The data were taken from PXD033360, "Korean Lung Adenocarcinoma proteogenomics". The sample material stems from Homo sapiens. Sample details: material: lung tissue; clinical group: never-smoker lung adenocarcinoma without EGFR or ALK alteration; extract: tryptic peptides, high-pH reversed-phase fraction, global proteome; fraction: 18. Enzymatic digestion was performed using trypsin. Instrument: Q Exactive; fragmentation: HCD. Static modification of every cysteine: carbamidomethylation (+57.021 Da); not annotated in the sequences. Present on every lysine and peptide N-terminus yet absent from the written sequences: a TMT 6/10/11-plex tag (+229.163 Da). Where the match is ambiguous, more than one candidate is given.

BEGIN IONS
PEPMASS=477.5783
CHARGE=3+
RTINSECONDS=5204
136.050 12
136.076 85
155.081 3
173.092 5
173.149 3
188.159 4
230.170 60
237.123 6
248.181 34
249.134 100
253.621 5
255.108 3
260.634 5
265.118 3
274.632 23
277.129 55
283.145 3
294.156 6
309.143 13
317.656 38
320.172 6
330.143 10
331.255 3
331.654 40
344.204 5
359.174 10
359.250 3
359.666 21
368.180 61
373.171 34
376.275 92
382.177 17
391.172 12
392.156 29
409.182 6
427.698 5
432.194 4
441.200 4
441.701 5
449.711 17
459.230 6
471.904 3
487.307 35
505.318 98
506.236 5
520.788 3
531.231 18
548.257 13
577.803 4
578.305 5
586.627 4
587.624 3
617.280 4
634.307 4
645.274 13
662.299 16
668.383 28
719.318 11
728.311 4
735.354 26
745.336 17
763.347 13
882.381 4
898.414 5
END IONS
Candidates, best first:
- M[Oxidation]QEEYEK (confidence 95%)
Molecular formula: C56[13C]8H101N11[15N]2O21S | Monoisotopic mass: 1429.7165 Da | Error: -2.4 ppm | Bond coverage: 4 of 6 | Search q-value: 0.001 | Order not shown by the fragments: M1-E3
Labelled peaks: 376.275: y1 | 505.318: y2 | 668.383: y3 | 634.307: b3 | 763.347: b4 | 359.250: y1-NH3 | 487.307: y2-H2O | 617.280: b3-NH3 | 745.336: b4-H2O | 735.354: a4 | 471.904: precursor-NH3³⁺ | 136.076: Imm-Y | 230.170: cleaved tag